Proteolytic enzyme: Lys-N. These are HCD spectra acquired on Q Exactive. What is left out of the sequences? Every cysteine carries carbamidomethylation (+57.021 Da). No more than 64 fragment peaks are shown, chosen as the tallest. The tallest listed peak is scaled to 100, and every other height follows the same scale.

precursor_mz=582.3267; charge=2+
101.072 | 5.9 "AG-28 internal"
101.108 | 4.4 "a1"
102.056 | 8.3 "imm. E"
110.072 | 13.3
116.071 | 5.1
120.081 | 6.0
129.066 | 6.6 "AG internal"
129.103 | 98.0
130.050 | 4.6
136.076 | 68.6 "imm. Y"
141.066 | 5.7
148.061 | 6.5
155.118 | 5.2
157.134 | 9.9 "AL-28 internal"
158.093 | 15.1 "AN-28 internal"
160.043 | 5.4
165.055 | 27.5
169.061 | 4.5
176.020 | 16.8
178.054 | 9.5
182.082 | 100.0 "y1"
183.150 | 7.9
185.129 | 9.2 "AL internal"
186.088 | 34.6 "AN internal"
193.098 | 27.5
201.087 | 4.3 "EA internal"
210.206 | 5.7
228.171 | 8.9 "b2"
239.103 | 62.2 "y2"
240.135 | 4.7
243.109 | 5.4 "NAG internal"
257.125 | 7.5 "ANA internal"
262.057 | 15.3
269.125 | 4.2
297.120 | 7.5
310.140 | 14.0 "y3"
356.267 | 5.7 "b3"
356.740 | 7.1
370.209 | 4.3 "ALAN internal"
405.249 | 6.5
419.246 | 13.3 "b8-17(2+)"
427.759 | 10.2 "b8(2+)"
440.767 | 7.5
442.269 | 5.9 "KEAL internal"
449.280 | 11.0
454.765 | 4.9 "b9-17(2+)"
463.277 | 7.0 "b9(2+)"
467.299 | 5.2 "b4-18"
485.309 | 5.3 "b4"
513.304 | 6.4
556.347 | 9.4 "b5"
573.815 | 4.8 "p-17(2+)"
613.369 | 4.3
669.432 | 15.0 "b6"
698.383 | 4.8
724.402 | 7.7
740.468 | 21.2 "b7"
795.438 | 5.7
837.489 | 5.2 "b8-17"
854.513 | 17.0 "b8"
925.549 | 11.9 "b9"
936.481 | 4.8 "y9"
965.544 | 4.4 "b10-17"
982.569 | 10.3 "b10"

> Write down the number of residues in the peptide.
Number of residues: 11.

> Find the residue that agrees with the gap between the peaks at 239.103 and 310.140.
Measured gap 71.037 versus residue mass 71.037: a match to alanine (A).

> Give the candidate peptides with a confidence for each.
1. KVKEALANAGY: 0.99

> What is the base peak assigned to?
m/z 182.082 corresponds to y1, i.e. the last residue (Y), charge 1+.

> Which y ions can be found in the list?
y1, y2, y3 and y9.